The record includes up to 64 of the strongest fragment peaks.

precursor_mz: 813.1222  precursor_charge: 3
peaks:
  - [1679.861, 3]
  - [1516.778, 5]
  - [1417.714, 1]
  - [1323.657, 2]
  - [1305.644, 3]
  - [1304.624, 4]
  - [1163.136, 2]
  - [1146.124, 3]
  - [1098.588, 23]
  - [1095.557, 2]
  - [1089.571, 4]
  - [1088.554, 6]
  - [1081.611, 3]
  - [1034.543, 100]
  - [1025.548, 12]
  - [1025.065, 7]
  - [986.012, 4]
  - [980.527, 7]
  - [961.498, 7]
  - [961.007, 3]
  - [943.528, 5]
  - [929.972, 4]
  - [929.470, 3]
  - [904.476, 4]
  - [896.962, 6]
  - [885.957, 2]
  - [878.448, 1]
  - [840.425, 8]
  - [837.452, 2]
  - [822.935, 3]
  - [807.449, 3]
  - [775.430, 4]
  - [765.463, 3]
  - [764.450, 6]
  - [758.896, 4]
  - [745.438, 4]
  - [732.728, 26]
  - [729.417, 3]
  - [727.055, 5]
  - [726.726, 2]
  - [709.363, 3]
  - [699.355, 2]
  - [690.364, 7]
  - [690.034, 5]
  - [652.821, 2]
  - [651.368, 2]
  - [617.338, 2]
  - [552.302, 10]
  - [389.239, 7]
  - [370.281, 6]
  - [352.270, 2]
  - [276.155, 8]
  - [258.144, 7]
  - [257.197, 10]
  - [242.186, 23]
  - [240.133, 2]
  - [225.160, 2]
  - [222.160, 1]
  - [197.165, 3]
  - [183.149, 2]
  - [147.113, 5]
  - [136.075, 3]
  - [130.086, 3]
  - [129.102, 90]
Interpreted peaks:
147.113,y1+
276.155,y2+
389.239,y3+
552.302,y4+
651.368,y5+
764.450,y6+
980.527,y8+
1095.557,y9+
1323.657,y11+
885.957,y14++
929.470,y15++
986.012,y16++
1034.543,y17++
690.034,y17+++
1098.588,y18++
732.728,y18+++
775.430,y19+++
242.186,b2+
370.281,b3+
729.417,b12++
837.452,b14++
943.528,b16++
1025.065,b17++
1081.611,b18++
1146.124,b19++
129.102,y1-H2O+
130.086,y1-NH3+
258.144,y2-H2O+
1305.644,y11-H2O+
1089.571,y18-H2O++
225.160,b2-NH3+
352.270,b3-H2O+
807.449,parent-NH3+++
257.197,internal KK
617.338,internal PLSYR
745.438,internal PLSYRK
136.075,immonium Y
690.364,y17+++ 13C
929.972,y15++ 13C
What it could be:
#1 IKKPLSYRKPMDTDLVYIEK, 99%
Elemental formula: C112H185N27O31S
Precursor mass error: -0.1 ppm
Backbone bonds with an ion: 15 of 19
From protein: Protein Wnt-7a (WNT7A, O00755)
Protein's organism: Homo sapiens
Residues the ladder does not order: Y7-K9, P10-M11, T13-D14

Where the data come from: The sample was obtained from Homo sapiens. Peptides were produced with trypsin as the protease. Method used for fragmentation: HCD.